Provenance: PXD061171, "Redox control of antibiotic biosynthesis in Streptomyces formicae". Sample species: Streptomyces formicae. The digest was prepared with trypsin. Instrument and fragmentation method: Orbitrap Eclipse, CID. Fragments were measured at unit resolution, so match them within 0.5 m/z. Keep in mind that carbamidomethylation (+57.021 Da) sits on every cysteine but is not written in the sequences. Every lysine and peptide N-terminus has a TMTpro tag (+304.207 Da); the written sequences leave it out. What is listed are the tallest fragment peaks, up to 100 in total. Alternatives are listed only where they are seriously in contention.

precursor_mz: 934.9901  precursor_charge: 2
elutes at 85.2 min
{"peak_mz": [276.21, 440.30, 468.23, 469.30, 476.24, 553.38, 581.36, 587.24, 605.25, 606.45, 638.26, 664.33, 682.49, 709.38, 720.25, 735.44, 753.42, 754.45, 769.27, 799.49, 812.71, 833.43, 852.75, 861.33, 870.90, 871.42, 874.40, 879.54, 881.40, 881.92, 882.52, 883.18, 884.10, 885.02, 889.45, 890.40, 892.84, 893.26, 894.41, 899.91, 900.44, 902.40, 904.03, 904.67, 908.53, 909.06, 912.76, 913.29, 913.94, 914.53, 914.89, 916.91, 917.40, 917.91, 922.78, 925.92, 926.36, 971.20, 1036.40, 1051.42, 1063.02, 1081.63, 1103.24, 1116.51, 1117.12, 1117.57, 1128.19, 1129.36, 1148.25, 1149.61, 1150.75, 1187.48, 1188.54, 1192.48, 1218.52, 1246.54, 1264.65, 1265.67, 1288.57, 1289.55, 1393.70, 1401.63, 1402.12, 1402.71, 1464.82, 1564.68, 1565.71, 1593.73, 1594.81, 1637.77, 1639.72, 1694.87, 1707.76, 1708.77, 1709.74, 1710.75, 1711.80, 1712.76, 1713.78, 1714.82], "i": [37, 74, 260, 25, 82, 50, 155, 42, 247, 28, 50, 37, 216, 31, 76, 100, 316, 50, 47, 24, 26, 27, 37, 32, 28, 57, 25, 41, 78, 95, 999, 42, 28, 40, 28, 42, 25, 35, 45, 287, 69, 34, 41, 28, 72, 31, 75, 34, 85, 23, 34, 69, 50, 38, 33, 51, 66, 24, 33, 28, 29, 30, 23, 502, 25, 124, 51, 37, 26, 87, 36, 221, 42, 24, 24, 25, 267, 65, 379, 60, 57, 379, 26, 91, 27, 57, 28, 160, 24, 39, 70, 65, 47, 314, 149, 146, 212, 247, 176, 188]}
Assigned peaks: y2 +TR at 276.21, y4 +AE at 476.24, y5 +E at 605.25, y6 +D at 720.25, y9 +PWI at 1116.51, y10 +A at 1187.48, y11 +T at 1288.57, y12 +L at 1401.63, b1 +Y at 468.23, b2 +L at 581.36, b3 +T at 682.49, b4 +A at 753.42, b7 +PWI at 1149.61, b8 +D at 1264.65, b9 +E at 1393.70, b10 +A at 1464.82, b11 +E at 1593.73, b12 +T at 1694.87, y5-H2O at 587.24, b3-H2O at 664.33, b4-H2O at 735.44, a1 at 440.30, a2 at 553.38, precursor-H2O 2+ at 925.92, b1 13C at 469.30, b4 13C at 754.45, b7 13C at 1150.75, y10 13C at 1188.54, b8 13C at 1265.67, y11 13C at 1289.55, b11 13C at 1594.81
Suggested sequence: YLTAPWIDEAETR - 99%
Chemical formula: C79[13C]7H130N18[15N]2O26 | Calculated monoisotopic mass: 1867.9641 Da | Intensity explained: 44% | Bonds covered: 10 of 12 | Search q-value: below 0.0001 | Source protein: Uncharacterized protein (KY5_1008, A0A291Q3F3) | Protein positions: 411-423 | Species: Streptomyces formicae | Order not fixed by the main ion series: P5-I7